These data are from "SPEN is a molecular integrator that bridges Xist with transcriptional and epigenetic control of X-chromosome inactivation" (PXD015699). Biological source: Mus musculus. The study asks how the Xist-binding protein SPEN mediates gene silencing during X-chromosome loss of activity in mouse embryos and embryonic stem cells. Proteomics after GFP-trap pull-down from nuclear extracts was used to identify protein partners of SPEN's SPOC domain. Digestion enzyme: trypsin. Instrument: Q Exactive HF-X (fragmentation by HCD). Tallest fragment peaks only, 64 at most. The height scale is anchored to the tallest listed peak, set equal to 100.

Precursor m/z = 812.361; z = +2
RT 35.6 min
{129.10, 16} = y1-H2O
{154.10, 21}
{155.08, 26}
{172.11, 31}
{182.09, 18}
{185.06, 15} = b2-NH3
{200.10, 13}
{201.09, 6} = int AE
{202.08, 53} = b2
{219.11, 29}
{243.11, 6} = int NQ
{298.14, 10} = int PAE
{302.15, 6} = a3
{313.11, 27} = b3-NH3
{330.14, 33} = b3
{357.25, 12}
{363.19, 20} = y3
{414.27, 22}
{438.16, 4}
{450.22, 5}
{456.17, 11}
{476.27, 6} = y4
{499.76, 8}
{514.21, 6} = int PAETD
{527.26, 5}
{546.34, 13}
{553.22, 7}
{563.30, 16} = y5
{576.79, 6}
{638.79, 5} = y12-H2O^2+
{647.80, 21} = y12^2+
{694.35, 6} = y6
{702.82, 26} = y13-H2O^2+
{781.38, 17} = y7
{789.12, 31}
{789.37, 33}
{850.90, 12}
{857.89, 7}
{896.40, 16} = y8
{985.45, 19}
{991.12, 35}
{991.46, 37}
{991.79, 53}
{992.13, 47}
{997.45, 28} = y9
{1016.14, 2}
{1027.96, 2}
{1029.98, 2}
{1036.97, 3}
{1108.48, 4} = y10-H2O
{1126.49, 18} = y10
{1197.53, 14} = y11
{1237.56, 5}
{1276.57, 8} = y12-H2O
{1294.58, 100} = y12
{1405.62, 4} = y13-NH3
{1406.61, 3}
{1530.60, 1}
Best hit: SNQPAETDSMSLSEK
Conf.: 99%
Also possible: none
Modifications: none
Elemental formula: C64H106N18O29S
Calculated mass: 1622.7094 Da
Matched intensity: 48%
Bond coverage: 11 of 14
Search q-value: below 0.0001
Taxon: Mus musculus
Measured neutral mass: 1622.707 Da
Order not fixed by the main ion series: S1-N2, S13-K15